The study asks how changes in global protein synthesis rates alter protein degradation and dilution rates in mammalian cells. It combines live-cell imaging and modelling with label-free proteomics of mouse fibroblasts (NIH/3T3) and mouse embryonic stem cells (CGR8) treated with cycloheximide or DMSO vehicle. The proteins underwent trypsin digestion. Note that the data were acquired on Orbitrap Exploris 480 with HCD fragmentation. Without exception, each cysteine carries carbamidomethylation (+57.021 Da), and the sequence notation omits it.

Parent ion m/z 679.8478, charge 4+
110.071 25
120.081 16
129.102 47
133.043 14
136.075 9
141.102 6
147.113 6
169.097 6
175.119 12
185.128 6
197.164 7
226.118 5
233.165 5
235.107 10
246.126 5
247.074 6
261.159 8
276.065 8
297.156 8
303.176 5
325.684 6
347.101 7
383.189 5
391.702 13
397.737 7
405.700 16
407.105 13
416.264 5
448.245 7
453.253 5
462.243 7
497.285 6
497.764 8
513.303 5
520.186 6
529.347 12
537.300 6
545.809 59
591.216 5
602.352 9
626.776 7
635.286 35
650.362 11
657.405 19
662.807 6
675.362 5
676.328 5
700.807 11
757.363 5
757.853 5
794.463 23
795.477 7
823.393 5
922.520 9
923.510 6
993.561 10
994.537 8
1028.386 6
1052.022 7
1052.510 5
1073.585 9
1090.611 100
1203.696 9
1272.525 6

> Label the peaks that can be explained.
175.119	y1
303.176	y2
416.264	y3
529.347	y4
657.405	y5
794.463	y6
397.737	y6 2+
922.520	y7
993.561	y8
497.285	y8 2+
1090.611	y9
545.809	y9 2+
1203.696	y10
602.352	y10 2+
513.303	b5
650.362	b6
325.684	b6 2+
405.700	b7 2+
462.243	b8 2+
497.764	b9 2+
635.286	b11 2+
700.807	b12 2+
453.253	y7-NH3 2+
1073.585	y9-NH3
537.300	y9-NH3 2+
626.776	b11-NH3 2+
141.102	int PA-CO
169.097	int PA
185.128	int LA
247.074	int DM
276.065	int CD
297.156	int PAQ
347.101	int ACD
407.105	int CDM
520.186	int CDML
675.362	int PAQHQL
110.071	imm H
133.043	imm C(cam)

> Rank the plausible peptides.
1. KIEAAHCLACDMLIPAQHQLLQR (prob. 99%)

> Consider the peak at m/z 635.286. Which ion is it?
It is b11 2+ at m/z 635.286: the first 11 residues (KIEAAHCLACD), charge 2+.

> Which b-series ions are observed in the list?
b5, b6, b7, b8, b9, b11 and b12.

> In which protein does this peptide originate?
A-kinase anchor protein 8 (Akap8, Q9DBR0), residues 472 to 494.

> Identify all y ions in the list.
y1, y2, y3, y4, y5, y6, y7, y8, y9 and y10.